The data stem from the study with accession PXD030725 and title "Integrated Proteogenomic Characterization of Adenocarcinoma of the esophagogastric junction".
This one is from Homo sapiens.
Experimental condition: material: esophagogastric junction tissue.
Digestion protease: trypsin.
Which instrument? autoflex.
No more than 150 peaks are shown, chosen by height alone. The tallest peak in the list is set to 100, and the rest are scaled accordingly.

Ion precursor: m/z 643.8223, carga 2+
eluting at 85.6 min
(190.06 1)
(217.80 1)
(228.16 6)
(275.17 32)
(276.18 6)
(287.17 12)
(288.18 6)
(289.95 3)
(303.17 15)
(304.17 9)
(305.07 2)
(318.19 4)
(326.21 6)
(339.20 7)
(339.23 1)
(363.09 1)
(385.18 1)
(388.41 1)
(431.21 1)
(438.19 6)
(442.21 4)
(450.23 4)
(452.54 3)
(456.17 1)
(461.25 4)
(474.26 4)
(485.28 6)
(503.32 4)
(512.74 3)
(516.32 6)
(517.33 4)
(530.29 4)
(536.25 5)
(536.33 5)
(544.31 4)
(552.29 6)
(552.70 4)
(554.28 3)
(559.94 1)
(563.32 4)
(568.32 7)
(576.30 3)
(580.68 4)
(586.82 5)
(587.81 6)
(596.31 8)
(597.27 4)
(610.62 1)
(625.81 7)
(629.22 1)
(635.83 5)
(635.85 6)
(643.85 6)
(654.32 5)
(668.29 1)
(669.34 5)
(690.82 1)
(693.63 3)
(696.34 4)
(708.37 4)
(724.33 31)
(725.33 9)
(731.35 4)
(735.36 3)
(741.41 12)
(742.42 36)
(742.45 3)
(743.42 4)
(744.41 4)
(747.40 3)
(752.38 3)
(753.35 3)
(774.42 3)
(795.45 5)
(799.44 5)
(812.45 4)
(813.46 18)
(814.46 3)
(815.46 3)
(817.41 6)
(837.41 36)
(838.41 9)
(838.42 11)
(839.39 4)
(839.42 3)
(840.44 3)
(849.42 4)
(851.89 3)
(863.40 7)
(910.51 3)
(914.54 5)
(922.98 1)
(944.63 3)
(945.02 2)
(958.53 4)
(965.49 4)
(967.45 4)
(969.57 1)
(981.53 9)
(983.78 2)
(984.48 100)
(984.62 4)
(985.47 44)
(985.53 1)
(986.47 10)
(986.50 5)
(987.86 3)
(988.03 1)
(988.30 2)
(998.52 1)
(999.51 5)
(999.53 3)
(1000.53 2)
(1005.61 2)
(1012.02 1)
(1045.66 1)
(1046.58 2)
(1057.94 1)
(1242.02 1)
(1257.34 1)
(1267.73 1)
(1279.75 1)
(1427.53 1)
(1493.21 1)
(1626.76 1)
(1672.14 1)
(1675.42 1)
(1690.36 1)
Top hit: no confident match